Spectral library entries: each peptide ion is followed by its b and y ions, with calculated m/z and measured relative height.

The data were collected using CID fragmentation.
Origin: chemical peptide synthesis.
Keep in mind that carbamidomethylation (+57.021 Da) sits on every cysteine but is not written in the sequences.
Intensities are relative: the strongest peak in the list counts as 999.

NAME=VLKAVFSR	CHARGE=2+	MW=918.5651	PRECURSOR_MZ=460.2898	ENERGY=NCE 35
     mass Abundance       Ion
-----------------------------
  175.119        50        y1
  213.160        80        b2
  262.151        40        y2
  341.255        70        b3
  354.214       999    y6(2+)
  409.219       190        y3
  410.756       280    y7(2+)
  412.292       160        b4
  508.288       320        y4
  511.360        80        b5
  579.325       749        y5
  658.429        20        b6
  707.420       380        y6
  745.461        10        b7
  820.504        10        y7

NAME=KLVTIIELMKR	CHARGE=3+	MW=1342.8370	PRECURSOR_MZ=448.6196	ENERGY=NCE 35
     mass Abundance       Ion
-----------------------------
  175.119        41        y1
  242.186        21        b2
  274.173       175    y4(2+)
  303.214        72        y2
  338.694        82    y5(2+)
  341.255        21        b3
  395.236       155    y6(2+)
  399.260        10    b7(2+)
  434.254       258        y3
  442.302        41        b4
  451.778        21    y7(2+)
  502.302       237    y8(2+)
  521.322        10    b9(2+)
  547.338       216        y4
  551.836       783    y9(2+)
  555.386       155        b5
  585.370        10   b10(2+)
  608.378       999   y10(2+)
  668.471        62        b6
  676.381       247        y5
  789.465       103        y6
  797.513        72        b7
  902.549        21        y7
 1003.597        31        y8

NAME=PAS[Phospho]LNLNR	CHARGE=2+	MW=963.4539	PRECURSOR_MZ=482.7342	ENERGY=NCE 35
     mass Abundance       Ion
-----------------------------
  169.097        30        b2
  175.119        20        y1
  289.162        30        y2
  336.096        30        b3
  402.246        40        y3
  434.208       999    y7(2+)
  516.289        90        y4
  563.223        10        b5
  629.373        50        y5
  796.371        40        y6
  867.408        10        y7

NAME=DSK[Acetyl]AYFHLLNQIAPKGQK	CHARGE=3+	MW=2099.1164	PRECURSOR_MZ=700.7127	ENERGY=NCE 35
     mass Abundance       Ion
-----------------------------
  275.171        10        y2
  279.174        20    y5(2+)
  314.692        30    y6(2+)
  332.193        80        y3
  371.235        40    y7(2+)
  373.172       280        b3
  435.264        30    y8(2+)
  444.209       130        b4
  446.203        30    b7(2+)
  460.288        30        y4
  492.285       160    y9(2+)
  502.745        50    b8(2+)
  548.827        90   y10(2+)
  557.341       549        y5
  559.287        80    b9(2+)
  605.369       120   y11(2+)
  607.272       140        b5
  616.309       150   b10(2+)
  628.378       799        y6
  673.899       310   y12(2+)
  680.338       370   b11(2+)
  736.880       150   b12(2+)
  741.462       390        y7
  747.433       290   y13(2+)
  754.341        50        b6
  772.399        90   b13(2+)
  820.925       150   b14(2+)
  828.965       659   y14(2+)
  864.483       999   y15(2+)
  869.520       130        y8
  884.973        40   b15(2+)
  891.400       100        b7
  913.483        80   b16(2+)
  949.536       320   y16(2+)
  977.513       200   b17(2+)
  983.563       200        y9
  993.052        10   y17(2+)
 1004.484       160        b8
 1096.647        60       y10
 1117.568       300        b9
 1209.731        30       y11
 1231.611        80       b10
 1359.669        70       b11
 1472.753        30       b12
 1543.790        40       b13

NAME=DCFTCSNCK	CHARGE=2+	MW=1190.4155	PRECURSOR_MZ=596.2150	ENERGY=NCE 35
     mass Abundance       Ion
-----------------------------
  276.065       410        b2
  307.143        90        y2
  421.186       110        y3
  423.133       130        b3
  458.686        50    y7(2+)
  508.218       250        y4
  524.181       190        b4
  538.702        80    y8(2+)
  668.249       430        y5
  684.212        80        b5
  769.297       749        y6
  771.244        60        b6
  885.287        40        b7
  916.365       999        y7
 1045.317        60        b8

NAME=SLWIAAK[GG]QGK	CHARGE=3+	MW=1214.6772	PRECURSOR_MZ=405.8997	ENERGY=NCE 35
     mass Abundance       Ion
-----------------------------
  201.123       100        b2
  287.669        10    y4(2+)
  323.188        30    y5(2+)
  332.193        10        y3
  358.706        50    y6(2+)
  387.203       320        b3
  415.248        60    y7(2+)
  500.287        20        b4
  508.288       999    y8(2+)
  574.331        10        y4
  645.368        20        y5
  716.405        50        y6

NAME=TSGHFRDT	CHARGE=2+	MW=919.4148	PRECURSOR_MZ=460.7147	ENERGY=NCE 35
     mass Abundance       Ion
-----------------------------
  189.087        70        b2
  235.092        20        y2
  338.164       400    y5(2+)
  343.672        80    b6(2+)
  366.675       999    y6(2+)
  383.167       210        b4
  391.194       140        y3
  401.186       689    b7(2+)
  410.191       889    y7(2+)
  530.236        70        b5
  538.262       559        y4
  675.321       110        y5
  686.337        30        b6
  732.342       320        y6
  801.364        10        b7
  819.374        40        y7

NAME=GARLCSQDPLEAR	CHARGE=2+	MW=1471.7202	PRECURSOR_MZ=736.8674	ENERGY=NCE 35
     mass Abundance       Ion
-----------------------------
  246.156        90        y2
  323.160        10    b6(2+)
  493.230       440    b9(2+)
  585.336       929        y5
  614.293        50   b11(2+)
  672.838        50   y11(2+)
  700.362        30        y6
  708.357        20   y12(2+)
  888.399       999        b8
  915.453        10        y8
 1075.484        10        y9
 1098.536        10       b10
 1188.568        20       y10
 1227.579        90       b11
 1298.616        20       b12

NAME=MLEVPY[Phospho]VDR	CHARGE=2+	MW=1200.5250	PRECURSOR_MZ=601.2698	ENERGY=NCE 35
     mass Abundance       Ion
-----------------------------
  245.132       160        b2
  365.152       110    y5(2+)
  374.174       370        b3
  414.686        20    y6(2+)
  473.243       360        b4
  479.208        50    y7(2+)
  535.750        50    y8(2+)
  570.296        20        b5
  632.244        10        y4
  729.297       999        y5
  828.365       450        y6
  957.408       180        y7
 1027.421        10        b8
 1070.492        20        y8

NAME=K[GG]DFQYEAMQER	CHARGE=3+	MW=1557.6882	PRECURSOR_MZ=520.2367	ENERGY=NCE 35
     mass Abundance       Ion
-----------------------------
  175.119        50        y1
  216.614        20    y3(2+)
  253.124        20    b3(2+)
  282.134        70    y4(2+)
  304.162       120        y2
  317.652       190    y5(2+)
  358.172        40        b2
  382.174        40    y6(2+)
  398.685       140    b5(2+)
  432.220       350        y3
  463.206       999    b6(2+)
  498.725       619    b7(2+)
  505.241       160        b3
  527.735        50    y8(2+)
  563.261       410        y4
  564.245       280    b8(2+)
  601.269        30    y9(2+)
  628.274       170    b9(2+)
  633.299       170        b4
  634.298       589        y5
  658.782        30   y10(2+)
  692.796        50   b10(2+)
  763.340       120        y6
  796.362       100        b5
  925.405        80        b6
  926.404        70        y7
  996.442        60        b7

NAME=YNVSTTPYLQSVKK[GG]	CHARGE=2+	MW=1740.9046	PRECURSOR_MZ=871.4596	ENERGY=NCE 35
     mass Abundance       Ion
-----------------------------
  261.156        50        y1
  278.114        90        b2
  377.182        60        b3
  389.251       150        y2
  464.214        20        b4
  488.319        30        y3
  538.809        30    y8(2+)
  565.262        20        b5
  575.351       150        y4
  589.332        10    y9(2+)
  639.856        10   y10(2+)
  666.309        60        b6
  683.372        40   y11(2+)
  703.410        70        y5
  732.906       150   y12(2+)
  789.928        20   y13(2+)
  816.494       110        y6
  979.557        30        y7
 1039.510        20        b9
 1076.610       999        y8
 1167.568        40       b10
 1177.658       270        y9
 1254.600        10       b11
 1278.705       130       y10
 1353.668        40       b12
 1365.737       220       y11
 1464.806        30       y12
 1481.763        30       b13

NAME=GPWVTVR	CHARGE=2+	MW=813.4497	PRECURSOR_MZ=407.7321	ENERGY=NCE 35
     mass Abundance       Ion
-----------------------------
  155.081       180        b2
  175.119        60        y1
  274.187       150        y2
  330.695       470    y5(2+)
  341.161       609        b3
  375.235       919        y3
  379.221       160    y6(2+)
  440.229       320        b4
  474.303       999        y4
  541.277        90        b5
  640.345        30        b6
  660.383       769        y5

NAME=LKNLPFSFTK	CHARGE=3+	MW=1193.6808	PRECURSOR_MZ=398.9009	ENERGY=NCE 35
     mass Abundance       Ion
-----------------------------
  147.113       100        y1
  178.618        80    b3(2+)
  198.118        30    y3(2+)
  235.160       120    b4(2+)
  241.634       150    y4(2+)
  242.186        50        b2
  248.160        80        y2
  283.687       150    b5(2+)
  315.168        10    y5(2+)
  356.229       280        b3
  357.221       450    b6(2+)
  363.695       609    y6(2+)
  420.237       100    y7(2+)
  469.313       370        b4
  482.261       999        y4
  524.795        20    b9(2+)
  541.306        70    y9(2+)
  566.366        60        b5
  629.329       120        y5
  713.434        90        b6
  726.382       120        y6